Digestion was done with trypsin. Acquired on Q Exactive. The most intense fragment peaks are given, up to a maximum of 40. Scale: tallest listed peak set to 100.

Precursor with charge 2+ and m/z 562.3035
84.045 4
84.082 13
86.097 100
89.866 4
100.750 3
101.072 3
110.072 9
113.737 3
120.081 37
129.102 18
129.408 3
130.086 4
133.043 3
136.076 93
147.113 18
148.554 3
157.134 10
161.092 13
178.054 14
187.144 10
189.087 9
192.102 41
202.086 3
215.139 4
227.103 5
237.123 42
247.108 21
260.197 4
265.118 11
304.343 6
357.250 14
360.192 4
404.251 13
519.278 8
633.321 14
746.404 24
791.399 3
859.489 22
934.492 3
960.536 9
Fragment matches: 147.113 [y1 +K]; 260.197 [y2 +L]; 404.251 [y4 +GS]; 519.278 [y5 +D]; 633.321 [y6 +N]; 746.404 [y7 +L]; 859.489 [y8 +L]; 960.536 [y9 +T]; 265.118 [b2 +YT]; 129.102 [y1-H2O]; 130.086 [y1-NH3]; 247.108 [b2-H2O]; 360.192 [b3-H2O]; 237.123 [a2]; 187.144 [TL-CO internal]; 215.139 [TL internal]; 84.082 [imm(K-NH3)]; 86.097 [imm(L/I)]; 136.076 [imm(Y)]
Likeliest peptide: YTLLNDGSLK (secure, 99%)
Modified residues: none | Explained intensity: 69% | Cleavages seen: 8 of 9 | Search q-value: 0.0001 | Order not fixed by the main ion series: G7-S8